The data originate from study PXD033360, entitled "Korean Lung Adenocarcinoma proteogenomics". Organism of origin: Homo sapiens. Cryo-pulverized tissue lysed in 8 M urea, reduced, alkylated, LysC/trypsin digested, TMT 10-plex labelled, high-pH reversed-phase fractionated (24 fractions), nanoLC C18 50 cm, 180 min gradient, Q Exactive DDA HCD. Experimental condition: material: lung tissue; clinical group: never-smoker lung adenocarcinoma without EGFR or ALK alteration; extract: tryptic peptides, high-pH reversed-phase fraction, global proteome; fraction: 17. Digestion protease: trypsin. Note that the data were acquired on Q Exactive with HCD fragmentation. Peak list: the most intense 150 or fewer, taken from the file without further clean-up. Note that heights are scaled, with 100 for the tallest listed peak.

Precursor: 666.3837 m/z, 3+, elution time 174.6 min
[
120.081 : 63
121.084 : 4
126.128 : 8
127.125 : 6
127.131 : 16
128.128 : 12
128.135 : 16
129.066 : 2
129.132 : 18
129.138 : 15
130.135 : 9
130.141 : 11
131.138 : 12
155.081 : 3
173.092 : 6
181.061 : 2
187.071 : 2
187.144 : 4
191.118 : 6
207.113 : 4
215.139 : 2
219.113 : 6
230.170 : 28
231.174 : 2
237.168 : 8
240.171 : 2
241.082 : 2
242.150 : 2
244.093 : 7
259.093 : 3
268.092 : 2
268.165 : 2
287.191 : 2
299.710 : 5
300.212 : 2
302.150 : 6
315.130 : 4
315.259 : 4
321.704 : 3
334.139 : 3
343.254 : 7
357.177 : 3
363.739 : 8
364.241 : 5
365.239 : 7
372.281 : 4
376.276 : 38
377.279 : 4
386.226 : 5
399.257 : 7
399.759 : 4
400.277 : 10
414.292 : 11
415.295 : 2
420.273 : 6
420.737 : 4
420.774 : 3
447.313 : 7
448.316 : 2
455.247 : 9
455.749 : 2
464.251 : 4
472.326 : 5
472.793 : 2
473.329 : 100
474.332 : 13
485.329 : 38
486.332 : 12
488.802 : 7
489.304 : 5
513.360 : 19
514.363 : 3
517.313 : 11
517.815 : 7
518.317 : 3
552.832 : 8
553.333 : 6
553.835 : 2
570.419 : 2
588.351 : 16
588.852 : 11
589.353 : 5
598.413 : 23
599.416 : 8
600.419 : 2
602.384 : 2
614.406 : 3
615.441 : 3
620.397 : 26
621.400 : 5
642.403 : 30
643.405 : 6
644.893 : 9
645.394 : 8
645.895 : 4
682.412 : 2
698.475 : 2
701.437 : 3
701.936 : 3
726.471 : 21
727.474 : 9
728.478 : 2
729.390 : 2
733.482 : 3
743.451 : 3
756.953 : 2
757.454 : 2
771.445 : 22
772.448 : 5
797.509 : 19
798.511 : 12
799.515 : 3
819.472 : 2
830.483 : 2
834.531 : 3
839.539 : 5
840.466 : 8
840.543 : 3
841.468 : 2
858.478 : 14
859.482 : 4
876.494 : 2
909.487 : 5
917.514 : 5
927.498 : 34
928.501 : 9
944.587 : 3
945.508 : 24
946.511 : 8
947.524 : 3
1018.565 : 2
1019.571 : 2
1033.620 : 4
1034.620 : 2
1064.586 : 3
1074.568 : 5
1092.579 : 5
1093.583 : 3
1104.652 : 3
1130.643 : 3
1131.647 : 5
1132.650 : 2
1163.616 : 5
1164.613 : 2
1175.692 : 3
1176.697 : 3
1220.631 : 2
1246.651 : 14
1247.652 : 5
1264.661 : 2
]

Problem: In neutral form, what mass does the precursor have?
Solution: Using (m/z − 1.00728) × 3, the mass is 1996.129 Da.

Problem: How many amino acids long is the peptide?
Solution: Number of residues: 14.

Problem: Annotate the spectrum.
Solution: 376.276 (y1 +K(+229.16)); 473.329 (y2 +P); 237.168 (y2^2); 620.397 (y3 +F); 733.482 (y4 +L); 834.531 (y5 +T); 287.191 (b1 +(+229.16)-G); 400.277 (b2 +L); 513.360 (b3 +L); 642.403 (b4 +E); 771.445 (b5 +E); 858.478 (b6 +S); 945.508 (b7 +S); 1092.579 (b8 +F); 1163.616 (b9 +A); 1264.661 (b10 +T); 602.384 (y3-18); 840.466 (b6-18); 927.498 (b7-18); 1074.568 (b8-18); 1246.651 (b10-18); 372.281 (a2); 614.406 (a4); 743.451 (a5); 830.483 (a6); 917.514 (a7); 1064.586 (a8); 155.081 (internal AT-18); 173.092 (internal AT); 187.144 (internal TL-28); 191.118 (internal FA-28); 215.139 (internal TL); 219.113 (internal FA); 241.082 (internal EE-18); 259.093 (internal EE); 120.081 (imm(F)); 230.170 (intact tag); 126.128 (tag reporter); 127.125 (tag reporter); 127.131 (tag reporter); 128.128 (tag reporter); 128.135 (tag reporter); 129.132 (tag reporter); 129.138 (tag reporter); 130.135 (tag reporter); 130.141 (tag reporter); 131.138 (tag reporter); 121.084 (imm(F) M+1); 231.174 (intact tag M+1); 377.279 (y1 M+1); 474.332 (y2 M+1); 514.363 (b3 M+1); 621.400 (y3 M+1); 643.405 (b4 M+1); 772.448 (b5 M+1); 841.468 (b6-18 M+1); 859.482 (b6 M+1); 928.501 (b7-18 M+1); 946.511 (b7 M+1); 1093.583 (b8 M+1); 1164.613 (b9 M+1); 1247.652 (b10-18 M+1)

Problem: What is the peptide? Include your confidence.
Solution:
1. (+229.16)-GLLEESSFATLFPK(+229.16): confident

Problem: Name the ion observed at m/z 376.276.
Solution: At m/z 376.276: y1, corresponding to the last residue (K), charge 1+.

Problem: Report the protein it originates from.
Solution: KRR1 small subunit processome component homolog (KRR1, Q13601), residues 53 to 66.

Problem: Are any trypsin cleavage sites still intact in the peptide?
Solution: No, none.